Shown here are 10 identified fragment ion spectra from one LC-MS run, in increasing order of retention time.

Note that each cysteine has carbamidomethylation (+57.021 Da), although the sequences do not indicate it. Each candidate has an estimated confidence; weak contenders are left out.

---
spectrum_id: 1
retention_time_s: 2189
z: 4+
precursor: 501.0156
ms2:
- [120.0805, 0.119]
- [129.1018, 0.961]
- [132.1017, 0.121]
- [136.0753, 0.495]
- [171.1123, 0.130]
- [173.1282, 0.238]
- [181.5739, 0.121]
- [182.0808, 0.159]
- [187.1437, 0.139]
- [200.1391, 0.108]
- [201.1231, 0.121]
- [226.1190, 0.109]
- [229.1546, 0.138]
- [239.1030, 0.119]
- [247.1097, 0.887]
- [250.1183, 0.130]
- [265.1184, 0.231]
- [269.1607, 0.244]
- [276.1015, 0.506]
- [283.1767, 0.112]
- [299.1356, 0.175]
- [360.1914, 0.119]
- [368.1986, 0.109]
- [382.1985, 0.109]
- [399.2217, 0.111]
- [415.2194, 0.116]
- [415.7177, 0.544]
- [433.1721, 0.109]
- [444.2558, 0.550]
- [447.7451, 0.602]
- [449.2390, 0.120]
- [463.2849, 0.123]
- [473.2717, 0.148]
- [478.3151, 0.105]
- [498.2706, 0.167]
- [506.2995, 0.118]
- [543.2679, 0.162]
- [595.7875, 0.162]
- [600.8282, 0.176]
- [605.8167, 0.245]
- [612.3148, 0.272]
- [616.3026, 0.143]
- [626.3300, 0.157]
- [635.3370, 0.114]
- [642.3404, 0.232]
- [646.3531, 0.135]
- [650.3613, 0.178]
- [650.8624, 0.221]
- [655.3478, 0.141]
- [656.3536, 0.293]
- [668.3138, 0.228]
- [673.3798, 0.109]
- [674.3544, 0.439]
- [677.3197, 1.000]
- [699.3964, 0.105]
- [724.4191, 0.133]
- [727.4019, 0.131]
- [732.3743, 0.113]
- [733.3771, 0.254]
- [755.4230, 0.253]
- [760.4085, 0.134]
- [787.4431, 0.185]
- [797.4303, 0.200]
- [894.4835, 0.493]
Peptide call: EYGTKLVGGTTPGKGGQTHL
Assignment confidence: highly likely
Competing matches: none in contention
Organism: Homo sapiens
Stretches of unproven order: E1-L6, G8-T11, G13-K14, Q17-T18
Peak assignments: y1+ (132.1017), immonium Y (136.0753), a2+ (265.1184), y2+ (269.1607), int(PGK) (283.1767), y8++ (399.2217), b4-H2O+ (433.1721), y9++ (447.7451), y4+ (498.2706), y13++ (605.8167), y6+ (612.3148), y14-H2O++ (646.3531), y14++ (655.3478), b6-H2O+ (674.3544), y8+ (797.4303), y9+ (894.4835)

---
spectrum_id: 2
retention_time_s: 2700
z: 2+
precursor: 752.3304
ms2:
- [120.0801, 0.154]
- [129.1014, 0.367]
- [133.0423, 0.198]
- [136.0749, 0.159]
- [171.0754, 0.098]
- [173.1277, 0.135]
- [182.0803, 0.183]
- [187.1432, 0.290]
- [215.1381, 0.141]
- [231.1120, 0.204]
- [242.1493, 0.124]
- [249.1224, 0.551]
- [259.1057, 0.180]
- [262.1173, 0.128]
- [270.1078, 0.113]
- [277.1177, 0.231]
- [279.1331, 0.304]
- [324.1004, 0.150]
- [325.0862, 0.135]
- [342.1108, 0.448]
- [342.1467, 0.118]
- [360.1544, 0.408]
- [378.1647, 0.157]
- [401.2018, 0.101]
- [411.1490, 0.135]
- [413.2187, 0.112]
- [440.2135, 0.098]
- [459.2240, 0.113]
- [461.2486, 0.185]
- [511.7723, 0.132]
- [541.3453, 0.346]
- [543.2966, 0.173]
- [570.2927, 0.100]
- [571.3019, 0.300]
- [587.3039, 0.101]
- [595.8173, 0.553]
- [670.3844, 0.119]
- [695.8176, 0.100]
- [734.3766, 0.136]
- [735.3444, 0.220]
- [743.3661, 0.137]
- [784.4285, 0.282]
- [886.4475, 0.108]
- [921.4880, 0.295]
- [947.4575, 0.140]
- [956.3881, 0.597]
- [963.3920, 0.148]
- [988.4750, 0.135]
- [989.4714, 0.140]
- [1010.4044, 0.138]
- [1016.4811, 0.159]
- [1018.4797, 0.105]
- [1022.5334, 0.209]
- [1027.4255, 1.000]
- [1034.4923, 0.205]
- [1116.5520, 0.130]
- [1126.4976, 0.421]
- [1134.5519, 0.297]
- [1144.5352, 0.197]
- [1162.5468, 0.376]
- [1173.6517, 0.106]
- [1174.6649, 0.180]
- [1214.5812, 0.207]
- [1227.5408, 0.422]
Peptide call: EFTVAGRDASQCY
Assignment confidence: almost certain
Competing matches: none in contention
Organism: Homo sapiens
Stretches of unproven order: E1-F2, G6-A9
Peak assignments: immonium F (120.0801), immonium C(cam) (133.0423), immonium Y (136.0749), y1+ (182.0803), a2+ (249.1224), b2-H2O+ (259.1057), b2+ (277.1177), y2-H2O+ (324.1004), y2+ (342.1108), b3-H2O+ (360.1544), b3+ (378.1647), b4-H2O+ (459.2240), b9+ (947.4575), y8+ (956.3881), y9-NH3+ (1010.4044), b10-H2O+ (1016.4811), y9+ (1027.4255), b10+ (1034.4923), y10+ (1126.4976), a11+ (1134.5519), b11-H2O+ (1144.5352), b11+ (1162.5468), y11+ (1227.5408)

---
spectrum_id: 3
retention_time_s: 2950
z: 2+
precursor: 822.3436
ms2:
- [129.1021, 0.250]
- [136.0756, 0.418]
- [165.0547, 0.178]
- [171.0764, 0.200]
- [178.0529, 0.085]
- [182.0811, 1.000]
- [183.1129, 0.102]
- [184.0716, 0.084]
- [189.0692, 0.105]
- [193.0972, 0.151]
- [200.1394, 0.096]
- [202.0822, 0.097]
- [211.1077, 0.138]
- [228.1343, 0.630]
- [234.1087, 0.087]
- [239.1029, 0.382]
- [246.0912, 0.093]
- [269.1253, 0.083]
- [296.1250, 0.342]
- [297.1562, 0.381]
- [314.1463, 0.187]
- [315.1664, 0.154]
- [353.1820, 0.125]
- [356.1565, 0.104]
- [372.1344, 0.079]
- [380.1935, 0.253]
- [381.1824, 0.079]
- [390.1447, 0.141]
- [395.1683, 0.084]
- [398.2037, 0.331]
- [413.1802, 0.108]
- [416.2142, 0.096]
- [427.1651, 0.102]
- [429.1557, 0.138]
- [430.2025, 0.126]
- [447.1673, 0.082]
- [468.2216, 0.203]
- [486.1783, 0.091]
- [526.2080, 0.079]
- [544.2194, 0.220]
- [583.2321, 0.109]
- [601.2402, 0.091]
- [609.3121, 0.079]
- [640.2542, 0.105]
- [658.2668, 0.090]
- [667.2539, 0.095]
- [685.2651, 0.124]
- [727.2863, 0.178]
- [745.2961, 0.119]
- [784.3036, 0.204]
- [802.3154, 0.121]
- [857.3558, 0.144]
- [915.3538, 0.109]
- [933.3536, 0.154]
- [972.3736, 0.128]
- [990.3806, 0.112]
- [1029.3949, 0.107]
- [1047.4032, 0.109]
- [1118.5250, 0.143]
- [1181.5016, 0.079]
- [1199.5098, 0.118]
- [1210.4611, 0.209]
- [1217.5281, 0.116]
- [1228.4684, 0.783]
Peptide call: LNSTPGGGSGMGGSGMGGY
Assignment confidence: highly likely
Competing matches: none in contention
Organism: Homo sapiens
Stretches of unproven order: L1-N2, P5-M11, G12-G15
Peak assignments: immonium Y (136.0756), y1+ (182.0811), int(NS-H2O) (184.0716), int(GM) (189.0692), a2+ (200.1394), int(NS) (202.0822), b2-NH3+ (211.1077), b2+ (228.1343), y2+ (239.1029), int(GMG) (246.0912), int(PGGG) (269.1253), y3+ (296.1250), b3-H2O+ (297.1562), b3+ (315.1664), int(PGGGS) (356.1565), b4-H2O+ (398.2037), int(PGGGSG) (413.1802), b4+ (416.2142), y4+ (427.1651), y8-H2O+ (667.2539), y8+ (685.2651), b15-H2O+ (1199.5098), y15-H2O+ (1210.4611), b15+ (1217.5281), y15+ (1228.4684)

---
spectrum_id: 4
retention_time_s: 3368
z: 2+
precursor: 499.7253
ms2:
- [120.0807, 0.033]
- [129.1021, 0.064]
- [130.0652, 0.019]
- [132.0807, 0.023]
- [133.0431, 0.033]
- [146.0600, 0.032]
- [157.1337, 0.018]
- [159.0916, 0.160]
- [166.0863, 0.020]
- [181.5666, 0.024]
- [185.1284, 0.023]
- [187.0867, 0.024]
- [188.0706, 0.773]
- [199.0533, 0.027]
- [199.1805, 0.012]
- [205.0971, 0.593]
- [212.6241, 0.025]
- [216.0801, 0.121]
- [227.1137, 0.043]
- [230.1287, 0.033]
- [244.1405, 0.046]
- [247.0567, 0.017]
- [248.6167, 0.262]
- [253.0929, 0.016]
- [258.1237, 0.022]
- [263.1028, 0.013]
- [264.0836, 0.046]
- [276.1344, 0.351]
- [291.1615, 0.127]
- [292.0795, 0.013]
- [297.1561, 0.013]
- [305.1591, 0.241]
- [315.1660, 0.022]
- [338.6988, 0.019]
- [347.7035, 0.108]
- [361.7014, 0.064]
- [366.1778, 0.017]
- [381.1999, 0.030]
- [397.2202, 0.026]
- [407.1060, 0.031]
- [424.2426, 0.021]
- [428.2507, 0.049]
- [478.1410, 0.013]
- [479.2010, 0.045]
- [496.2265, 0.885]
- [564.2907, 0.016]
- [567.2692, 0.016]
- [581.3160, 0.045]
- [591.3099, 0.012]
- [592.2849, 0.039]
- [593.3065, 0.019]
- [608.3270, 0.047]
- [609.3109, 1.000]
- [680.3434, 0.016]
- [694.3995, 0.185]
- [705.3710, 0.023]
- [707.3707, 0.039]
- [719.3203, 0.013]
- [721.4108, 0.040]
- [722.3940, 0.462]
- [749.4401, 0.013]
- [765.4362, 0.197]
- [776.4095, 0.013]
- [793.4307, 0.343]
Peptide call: CMDAKINF
Assignment confidence: highly likely
Competing matches: none in contention
Organism: Homo sapiens
Stretches of unproven order: C1-M2, K5-I6
Peak assignments: immonium F (120.0807), a1+ (133.0431), y1+ (166.0863), y2-NH3+ (263.1028), a2+ (264.0836), b2+ (292.0795), b3+ (407.1060), b4+ (478.1410), y6+ (707.3707), b6+ (719.3203)

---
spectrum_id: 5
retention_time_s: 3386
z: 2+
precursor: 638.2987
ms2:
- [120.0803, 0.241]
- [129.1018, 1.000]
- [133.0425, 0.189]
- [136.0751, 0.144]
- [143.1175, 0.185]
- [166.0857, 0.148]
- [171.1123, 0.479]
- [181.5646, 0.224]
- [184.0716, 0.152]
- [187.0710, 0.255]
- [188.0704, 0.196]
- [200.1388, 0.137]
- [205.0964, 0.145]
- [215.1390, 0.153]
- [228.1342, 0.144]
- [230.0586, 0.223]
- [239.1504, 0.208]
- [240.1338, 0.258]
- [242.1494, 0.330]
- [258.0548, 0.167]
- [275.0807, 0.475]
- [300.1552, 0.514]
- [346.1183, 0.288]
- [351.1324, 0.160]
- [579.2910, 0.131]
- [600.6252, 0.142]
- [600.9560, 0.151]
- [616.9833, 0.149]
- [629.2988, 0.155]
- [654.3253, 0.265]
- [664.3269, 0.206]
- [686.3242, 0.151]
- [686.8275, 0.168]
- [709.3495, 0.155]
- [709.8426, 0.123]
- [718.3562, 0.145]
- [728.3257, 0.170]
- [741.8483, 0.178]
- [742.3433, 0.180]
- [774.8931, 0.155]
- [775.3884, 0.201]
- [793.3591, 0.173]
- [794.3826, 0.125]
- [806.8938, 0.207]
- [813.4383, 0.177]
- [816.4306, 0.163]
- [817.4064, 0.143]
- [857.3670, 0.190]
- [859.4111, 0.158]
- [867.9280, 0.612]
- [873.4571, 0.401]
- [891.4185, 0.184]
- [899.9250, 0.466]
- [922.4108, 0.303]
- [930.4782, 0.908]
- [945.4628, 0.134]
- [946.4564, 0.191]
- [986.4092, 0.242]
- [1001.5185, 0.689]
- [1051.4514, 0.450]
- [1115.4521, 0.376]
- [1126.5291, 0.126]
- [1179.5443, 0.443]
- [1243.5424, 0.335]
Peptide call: CNAGGGGERVLW
Assignment confidence: highly likely
Competing matches: none in contention
Organism: Homo sapiens
Stretches of unproven order: C1-N2, G6-L11
Peak assignments: a1+ (133.0425), y1+ (205.0964), b2-NH3+ (258.0548), b2+ (275.0807), b3+ (346.1183), precursor-H2O++ (629.2988), y7+ (816.4306), y8+ (873.4571), y9+ (930.4782), y10+ (1001.5185)
Probable second peptide in the scan: LGELQKKEEEMRQM(+15.99)F (3+), giving y1+ (166.0857), b2+ (171.1123), b3+ (300.1552), y5+ (728.3257), y6+ (857.3670), y7+ (986.4092), y8+ (1115.4521), y9+ (1243.5424)

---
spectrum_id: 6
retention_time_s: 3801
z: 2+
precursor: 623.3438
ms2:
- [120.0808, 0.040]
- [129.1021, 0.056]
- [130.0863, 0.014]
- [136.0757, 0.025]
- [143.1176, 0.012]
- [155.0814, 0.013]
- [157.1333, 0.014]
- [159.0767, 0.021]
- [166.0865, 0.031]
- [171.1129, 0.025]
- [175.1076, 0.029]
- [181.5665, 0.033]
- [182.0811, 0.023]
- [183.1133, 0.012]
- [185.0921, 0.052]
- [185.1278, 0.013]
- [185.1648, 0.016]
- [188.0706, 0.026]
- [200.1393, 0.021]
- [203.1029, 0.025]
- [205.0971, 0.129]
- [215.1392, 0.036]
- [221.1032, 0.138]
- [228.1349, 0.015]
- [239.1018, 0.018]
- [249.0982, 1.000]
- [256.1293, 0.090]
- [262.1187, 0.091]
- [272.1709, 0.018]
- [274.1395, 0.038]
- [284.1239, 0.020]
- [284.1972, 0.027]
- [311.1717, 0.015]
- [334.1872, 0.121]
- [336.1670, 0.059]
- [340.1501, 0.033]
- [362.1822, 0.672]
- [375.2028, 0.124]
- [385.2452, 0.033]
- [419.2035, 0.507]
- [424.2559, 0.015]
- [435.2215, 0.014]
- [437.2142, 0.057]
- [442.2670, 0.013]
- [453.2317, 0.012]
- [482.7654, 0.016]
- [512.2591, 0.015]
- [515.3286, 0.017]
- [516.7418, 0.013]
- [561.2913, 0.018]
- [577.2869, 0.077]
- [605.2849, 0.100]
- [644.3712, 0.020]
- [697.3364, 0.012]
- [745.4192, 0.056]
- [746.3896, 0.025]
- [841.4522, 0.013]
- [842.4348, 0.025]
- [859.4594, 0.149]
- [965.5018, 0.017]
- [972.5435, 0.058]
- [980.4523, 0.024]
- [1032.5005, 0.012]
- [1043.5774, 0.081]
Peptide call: TTAINTENIRL
Assignment confidence: highly likely
Competing matches: none in contention
Organism: Homo sapiens
Stretches of unproven order: N8-L11
Peak assignments: a2+ (175.1076), b2-H2O+ (185.0921), b2+ (203.1029), b3-H2O+ (256.1293), b3+ (274.1395), y4+ (515.3286), y5+ (644.3712), y6+ (745.4192), y7-H2O+ (841.4522), y7-NH3+ (842.4348), y7+ (859.4594), y8+ (972.5435), y9+ (1043.5774)

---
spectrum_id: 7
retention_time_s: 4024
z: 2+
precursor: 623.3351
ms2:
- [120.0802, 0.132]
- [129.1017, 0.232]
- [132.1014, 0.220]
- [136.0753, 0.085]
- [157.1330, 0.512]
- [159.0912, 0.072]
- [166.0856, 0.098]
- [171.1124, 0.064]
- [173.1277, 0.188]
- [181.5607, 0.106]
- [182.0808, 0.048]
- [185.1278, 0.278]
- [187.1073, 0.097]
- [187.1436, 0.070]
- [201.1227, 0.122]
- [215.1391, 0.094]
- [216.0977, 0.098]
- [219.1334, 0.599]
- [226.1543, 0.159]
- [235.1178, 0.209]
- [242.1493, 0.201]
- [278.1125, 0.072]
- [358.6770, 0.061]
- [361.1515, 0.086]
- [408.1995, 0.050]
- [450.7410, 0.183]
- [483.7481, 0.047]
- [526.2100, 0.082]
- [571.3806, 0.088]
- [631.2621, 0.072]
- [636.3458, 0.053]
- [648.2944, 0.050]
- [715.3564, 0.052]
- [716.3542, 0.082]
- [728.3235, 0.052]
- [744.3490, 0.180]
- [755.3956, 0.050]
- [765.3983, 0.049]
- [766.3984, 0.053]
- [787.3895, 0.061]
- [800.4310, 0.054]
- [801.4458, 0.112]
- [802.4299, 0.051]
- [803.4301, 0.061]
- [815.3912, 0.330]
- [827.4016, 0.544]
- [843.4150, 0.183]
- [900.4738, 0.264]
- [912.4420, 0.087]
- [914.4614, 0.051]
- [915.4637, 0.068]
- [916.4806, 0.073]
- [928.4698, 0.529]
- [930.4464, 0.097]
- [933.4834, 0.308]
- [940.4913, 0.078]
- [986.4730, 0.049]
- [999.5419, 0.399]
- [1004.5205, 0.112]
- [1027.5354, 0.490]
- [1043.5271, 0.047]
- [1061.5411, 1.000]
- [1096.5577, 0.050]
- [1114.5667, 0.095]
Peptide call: ALGAGCREIVSL
Assignment confidence: almost certain
Competing matches: none in contention
Organism: Homo sapiens
Stretches of unproven order: A1-L2, G5-E8
Peak assignments: y1+ (132.1014), a2+ (157.1330), int(LG) (171.1124), b2+ (185.1278), int(VS) (187.1073), y2-H2O+ (201.1227), y2+ (219.1334), b3+ (242.1493), b8++ (408.1995), a8+ (787.3895), b8+ (815.3912), a9+ (900.4738), y8-H2O+ (915.4637), b9+ (928.4698), y8+ (933.4834), a10+ (999.5419), y9+ (1004.5205), b10+ (1027.5354), y10-H2O+ (1043.5271), y10+ (1061.5411), b11-H2O+ (1096.5577), b11+ (1114.5667)

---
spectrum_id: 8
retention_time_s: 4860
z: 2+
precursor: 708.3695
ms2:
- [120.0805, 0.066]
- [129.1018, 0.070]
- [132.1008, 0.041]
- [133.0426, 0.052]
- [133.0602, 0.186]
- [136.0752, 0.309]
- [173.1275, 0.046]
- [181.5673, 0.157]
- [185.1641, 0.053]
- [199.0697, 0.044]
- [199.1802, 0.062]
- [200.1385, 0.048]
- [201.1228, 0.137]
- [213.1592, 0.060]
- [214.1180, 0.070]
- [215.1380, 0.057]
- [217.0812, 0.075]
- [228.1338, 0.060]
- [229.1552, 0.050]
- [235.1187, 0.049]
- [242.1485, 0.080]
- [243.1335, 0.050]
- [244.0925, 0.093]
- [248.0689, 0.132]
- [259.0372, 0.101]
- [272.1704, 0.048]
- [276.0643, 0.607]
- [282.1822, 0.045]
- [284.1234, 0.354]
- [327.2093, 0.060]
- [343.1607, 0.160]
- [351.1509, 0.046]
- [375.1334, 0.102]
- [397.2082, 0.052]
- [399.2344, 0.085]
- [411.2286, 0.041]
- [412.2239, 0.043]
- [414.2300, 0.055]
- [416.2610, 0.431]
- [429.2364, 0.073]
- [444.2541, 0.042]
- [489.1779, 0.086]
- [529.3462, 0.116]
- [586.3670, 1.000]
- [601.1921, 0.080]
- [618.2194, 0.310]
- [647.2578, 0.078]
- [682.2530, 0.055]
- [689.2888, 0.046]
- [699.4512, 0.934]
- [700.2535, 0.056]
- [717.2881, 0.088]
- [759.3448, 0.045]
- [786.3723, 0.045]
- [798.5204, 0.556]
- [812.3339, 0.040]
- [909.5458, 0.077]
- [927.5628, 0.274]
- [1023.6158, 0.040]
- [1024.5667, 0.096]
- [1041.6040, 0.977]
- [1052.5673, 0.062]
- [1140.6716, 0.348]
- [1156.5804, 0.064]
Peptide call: DCVNEVIGIRQL
Assignment confidence: almost certain
Competing matches: none in contention
Stretches of unproven order: D1-C2
Peak assignments: y1+ (132.1008), immonium C(cam) (133.0426), int(VI-CO) (185.1641), int(VI) (213.1592), int(VN) (214.1180), y2-H2O+ (242.1485), y2-NH3+ (243.1335), int(NE) (244.0925), a2+ (248.0689), b2+ (276.0643), int(VNE) (343.1607), b3+ (375.1334), y3-NH3+ (399.2344), y3+ (416.2610), b4+ (489.1779), y4+ (529.3462), y5+ (586.3670), b5-NH3+ (601.1921), b5+ (618.2194), a6+ (689.2888), y6+ (699.4512), b6+ (717.2881), y7+ (798.5204), y8-H2O+ (909.5458), y8+ (927.5628), y9+ (1041.6040), y10+ (1140.6716), b10+ (1156.5804)

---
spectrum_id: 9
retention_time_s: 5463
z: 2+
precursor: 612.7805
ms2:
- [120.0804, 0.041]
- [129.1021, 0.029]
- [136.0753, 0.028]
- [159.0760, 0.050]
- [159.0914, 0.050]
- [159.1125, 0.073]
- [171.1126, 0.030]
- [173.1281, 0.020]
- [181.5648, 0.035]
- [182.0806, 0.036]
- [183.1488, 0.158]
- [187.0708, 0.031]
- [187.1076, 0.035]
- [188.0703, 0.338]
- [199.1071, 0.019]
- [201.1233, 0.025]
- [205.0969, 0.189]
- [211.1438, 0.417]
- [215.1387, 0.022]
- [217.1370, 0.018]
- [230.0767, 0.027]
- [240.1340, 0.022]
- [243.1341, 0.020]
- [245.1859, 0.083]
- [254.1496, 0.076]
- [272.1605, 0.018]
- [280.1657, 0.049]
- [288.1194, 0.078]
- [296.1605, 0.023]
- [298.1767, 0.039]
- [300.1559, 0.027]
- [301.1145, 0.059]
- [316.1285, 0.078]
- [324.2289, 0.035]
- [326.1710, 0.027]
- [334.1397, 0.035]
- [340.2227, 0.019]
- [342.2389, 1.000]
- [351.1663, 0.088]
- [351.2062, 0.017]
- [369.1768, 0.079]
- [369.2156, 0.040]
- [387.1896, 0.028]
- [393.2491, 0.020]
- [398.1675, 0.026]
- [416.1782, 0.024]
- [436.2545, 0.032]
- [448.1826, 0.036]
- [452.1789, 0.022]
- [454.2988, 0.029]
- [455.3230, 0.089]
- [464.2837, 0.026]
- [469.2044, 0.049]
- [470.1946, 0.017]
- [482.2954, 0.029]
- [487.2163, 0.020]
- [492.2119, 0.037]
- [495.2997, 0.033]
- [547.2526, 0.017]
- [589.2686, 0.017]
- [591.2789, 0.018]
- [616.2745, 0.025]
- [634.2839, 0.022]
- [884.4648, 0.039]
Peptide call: SVNDAFVTGEW
Assignment confidence: almost certain
Competing matches: none in contention
Organism: Homo sapiens
Stretches of unproven order: S1-V2, N3-D4, T8-G9
Peak assignments: immonium F (120.0804), immonium W (159.0914), a2+ (159.1125), b2+ (187.1076), y1+ (205.0969), y2-H2O+ (316.1285), y2+ (334.1397), b4-H2O+ (398.1675), b4+ (416.1782), b5-H2O+ (469.2044), b5-NH3+ (470.1946), b5+ (487.2163), y4+ (492.2119), y5+ (591.2789), b6-H2O+ (616.2745), b6+ (634.2839)

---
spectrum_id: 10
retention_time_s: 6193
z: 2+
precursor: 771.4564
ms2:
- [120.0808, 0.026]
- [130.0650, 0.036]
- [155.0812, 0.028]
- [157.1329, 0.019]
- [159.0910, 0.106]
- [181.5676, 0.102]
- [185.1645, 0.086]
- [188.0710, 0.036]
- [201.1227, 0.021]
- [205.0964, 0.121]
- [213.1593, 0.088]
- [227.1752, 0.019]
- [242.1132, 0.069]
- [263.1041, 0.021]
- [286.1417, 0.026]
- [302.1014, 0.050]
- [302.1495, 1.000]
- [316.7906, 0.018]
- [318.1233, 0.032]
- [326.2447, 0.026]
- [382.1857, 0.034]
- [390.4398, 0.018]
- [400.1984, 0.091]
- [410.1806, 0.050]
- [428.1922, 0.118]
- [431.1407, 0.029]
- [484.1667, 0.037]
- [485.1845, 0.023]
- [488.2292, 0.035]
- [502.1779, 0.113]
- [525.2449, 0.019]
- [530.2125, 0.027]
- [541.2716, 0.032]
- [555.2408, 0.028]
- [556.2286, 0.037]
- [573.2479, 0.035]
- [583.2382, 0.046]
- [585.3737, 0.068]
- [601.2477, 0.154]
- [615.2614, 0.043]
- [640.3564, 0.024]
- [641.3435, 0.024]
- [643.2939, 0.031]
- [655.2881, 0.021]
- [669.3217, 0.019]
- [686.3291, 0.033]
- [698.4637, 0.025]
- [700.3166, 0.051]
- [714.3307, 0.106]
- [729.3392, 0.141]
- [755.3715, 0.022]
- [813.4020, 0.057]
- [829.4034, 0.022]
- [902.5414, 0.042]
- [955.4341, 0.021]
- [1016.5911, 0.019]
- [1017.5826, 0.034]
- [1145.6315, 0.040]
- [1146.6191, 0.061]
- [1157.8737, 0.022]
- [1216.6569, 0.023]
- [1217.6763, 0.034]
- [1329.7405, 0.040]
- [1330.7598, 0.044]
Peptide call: VILAENGFLPSRLL
Assignment confidence: highly likely
Competing matches: none in contention
Organism: Homo sapiens
Stretches of unproven order: V1-I2, G7-F8, P10-L14
Peak assignments: immonium F (120.0808), a2+ (185.1645), b2+ (213.1593), y2-H2O+ (227.1752), b3+ (326.2447), y5+ (585.3737), b6+ (640.3564), y6+ (698.4637), y8+ (902.5414), y9+ (1016.5911), y10+ (1145.6315), y11+ (1216.6569), y12+ (1329.7405)

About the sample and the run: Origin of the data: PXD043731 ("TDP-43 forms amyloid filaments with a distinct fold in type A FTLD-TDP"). The sample material stems from Homo sapiens. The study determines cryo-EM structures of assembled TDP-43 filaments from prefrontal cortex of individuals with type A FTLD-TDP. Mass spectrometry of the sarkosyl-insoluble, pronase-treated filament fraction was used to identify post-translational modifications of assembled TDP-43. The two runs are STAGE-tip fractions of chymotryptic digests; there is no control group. Proteins were cut into peptides with chymotrypsin. MS2 spectra: HCD, acquired on Orbitrap Eclipse.